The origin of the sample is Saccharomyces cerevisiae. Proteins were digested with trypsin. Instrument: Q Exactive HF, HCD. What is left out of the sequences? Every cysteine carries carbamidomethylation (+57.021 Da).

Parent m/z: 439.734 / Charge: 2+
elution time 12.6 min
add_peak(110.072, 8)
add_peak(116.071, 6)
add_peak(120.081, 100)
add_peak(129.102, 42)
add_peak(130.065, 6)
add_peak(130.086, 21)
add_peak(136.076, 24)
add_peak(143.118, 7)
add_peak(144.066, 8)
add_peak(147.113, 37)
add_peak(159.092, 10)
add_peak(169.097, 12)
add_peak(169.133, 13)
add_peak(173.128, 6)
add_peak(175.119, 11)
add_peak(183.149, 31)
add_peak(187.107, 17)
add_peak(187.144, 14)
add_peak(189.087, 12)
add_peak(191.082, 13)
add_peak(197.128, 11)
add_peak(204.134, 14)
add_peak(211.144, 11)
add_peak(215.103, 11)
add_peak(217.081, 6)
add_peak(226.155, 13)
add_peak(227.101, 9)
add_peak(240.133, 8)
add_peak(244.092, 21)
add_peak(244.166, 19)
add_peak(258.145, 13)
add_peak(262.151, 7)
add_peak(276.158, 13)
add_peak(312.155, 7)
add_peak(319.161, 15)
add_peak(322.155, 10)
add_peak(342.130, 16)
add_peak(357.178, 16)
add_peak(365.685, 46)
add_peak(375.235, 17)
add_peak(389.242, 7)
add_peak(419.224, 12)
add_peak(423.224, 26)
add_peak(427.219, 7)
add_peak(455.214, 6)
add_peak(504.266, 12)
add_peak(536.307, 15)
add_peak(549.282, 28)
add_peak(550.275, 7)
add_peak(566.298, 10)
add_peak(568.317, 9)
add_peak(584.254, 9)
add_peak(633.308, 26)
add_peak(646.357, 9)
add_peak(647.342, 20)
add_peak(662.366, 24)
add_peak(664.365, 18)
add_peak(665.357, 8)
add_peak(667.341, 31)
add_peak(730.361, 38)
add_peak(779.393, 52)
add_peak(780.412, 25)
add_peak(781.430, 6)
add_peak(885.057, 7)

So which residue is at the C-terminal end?
K, lysine.

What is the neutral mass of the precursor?
It comes to 877.453 Da, via (m/z − 1.00728) × 2.

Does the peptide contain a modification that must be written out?
No.

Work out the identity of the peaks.
m/z 120.08: immonium F
m/z 129.10: y1-H2O
m/z 130.09: y1-NH3
m/z 147.11: y1
m/z 187.11: a2
m/z 215.10: b2
m/z 258.15: y2-H2O
m/z 276.16: y2
m/z 357.18: internal-DQL
m/z 423.22: y3
m/z 536.31: y4
m/z 646.36: y5-H2O
m/z 647.34: y5-NH3
m/z 664.37: y5
m/z 779.39: y6

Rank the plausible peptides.
1) VDQLFEK (99%)